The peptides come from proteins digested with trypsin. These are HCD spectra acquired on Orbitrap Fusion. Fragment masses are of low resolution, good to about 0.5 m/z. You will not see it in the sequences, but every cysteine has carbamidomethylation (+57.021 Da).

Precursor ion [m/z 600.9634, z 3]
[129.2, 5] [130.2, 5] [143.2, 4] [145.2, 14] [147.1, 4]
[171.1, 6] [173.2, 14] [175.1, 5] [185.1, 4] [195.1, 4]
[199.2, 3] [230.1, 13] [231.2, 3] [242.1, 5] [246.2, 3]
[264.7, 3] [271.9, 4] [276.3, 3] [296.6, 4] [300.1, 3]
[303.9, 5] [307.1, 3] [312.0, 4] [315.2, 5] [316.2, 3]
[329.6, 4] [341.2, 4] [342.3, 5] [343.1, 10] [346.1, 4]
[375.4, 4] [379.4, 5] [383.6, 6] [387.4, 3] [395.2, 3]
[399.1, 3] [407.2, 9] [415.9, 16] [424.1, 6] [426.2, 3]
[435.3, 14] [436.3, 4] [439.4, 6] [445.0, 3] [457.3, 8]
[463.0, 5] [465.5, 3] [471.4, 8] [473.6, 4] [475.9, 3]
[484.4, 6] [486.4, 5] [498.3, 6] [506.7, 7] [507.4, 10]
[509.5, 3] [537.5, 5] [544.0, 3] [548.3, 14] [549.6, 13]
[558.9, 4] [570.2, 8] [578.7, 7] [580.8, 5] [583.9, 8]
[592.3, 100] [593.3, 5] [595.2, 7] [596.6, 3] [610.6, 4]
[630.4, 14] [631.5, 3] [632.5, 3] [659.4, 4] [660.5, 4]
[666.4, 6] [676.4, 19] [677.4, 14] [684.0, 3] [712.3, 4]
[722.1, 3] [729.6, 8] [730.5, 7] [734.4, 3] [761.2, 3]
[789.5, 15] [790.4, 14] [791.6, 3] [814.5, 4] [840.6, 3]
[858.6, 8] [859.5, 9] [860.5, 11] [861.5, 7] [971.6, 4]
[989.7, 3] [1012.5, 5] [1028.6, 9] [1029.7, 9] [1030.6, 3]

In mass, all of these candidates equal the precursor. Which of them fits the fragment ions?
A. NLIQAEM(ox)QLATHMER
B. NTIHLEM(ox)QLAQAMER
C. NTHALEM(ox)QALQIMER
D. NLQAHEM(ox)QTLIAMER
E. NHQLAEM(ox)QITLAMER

The answer is C, NTHALEM(ox)QALQIMER. A count of matched b and y ions gives 8 for A, 8 for B, 17 for C, 7 for D and 7 for E.

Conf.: 99%
Assigned peaks:
- 175.1: y1
- 435.3: y3
- 548.3: y4
- 676.4: y5
- 789.5: y6
- 860.5: y7
- 666.4: b6
- 1012.5: b9
- 659.4: y5-NH3
- 407.2: b7^2 or b4-NH3
- 436.3: y3 iso1
- 861.5: y7 iso1